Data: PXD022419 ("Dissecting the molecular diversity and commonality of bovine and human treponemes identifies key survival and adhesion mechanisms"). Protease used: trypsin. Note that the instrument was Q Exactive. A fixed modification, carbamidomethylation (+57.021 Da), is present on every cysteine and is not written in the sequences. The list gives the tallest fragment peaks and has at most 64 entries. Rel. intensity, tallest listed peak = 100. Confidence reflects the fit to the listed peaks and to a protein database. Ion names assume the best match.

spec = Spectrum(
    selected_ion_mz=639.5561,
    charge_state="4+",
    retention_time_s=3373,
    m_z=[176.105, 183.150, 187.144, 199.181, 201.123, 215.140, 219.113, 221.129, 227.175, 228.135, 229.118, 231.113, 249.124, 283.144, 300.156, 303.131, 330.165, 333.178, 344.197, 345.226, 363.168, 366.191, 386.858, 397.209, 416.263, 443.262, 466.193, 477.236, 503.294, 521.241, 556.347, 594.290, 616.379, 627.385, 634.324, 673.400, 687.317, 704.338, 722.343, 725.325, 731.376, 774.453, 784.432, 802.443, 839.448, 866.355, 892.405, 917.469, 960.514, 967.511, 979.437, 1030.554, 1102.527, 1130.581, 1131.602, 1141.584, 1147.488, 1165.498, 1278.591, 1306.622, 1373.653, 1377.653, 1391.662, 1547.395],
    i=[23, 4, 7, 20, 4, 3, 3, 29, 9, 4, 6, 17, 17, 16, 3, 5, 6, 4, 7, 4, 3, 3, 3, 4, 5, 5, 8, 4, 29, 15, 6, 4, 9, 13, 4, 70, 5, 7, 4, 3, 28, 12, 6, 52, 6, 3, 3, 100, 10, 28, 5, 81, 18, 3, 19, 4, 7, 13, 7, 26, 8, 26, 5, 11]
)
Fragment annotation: y3 at 333.18; y5 at 521.24; y6 at 634.32; y7 at 731.38; y7^2 at 366.19; b10 at 1102.53; b12 at 1306.62; b13 at 1377.65
Candidates:
1. HGKDHEIDVAFGAFGENPIGMADK	0.90
Calculated mass: 2554.1911 Da | Precursor mass error: +1.7 ppm | Matched intensity: 14% | Cleavages seen: 7 of 23 | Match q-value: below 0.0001 | Protein: L-ascorbate 6-phosphate lactonase (ulaG, A0A0B7GSZ2) | Position in protein: 249-272 | Observed mass: 2554.195 Da
Probably mixed in: FTLDEGLSAAVR (2+), giving b2 at 249.12; y3 at 345.23; y4 at 416.26; b4 at 477.24; y5 at 503.29; y6 at 616.38; y7 at 673.40; y8 at 802.44; y9 at 917.47; y10 at 1030.55; y11 at 1131.60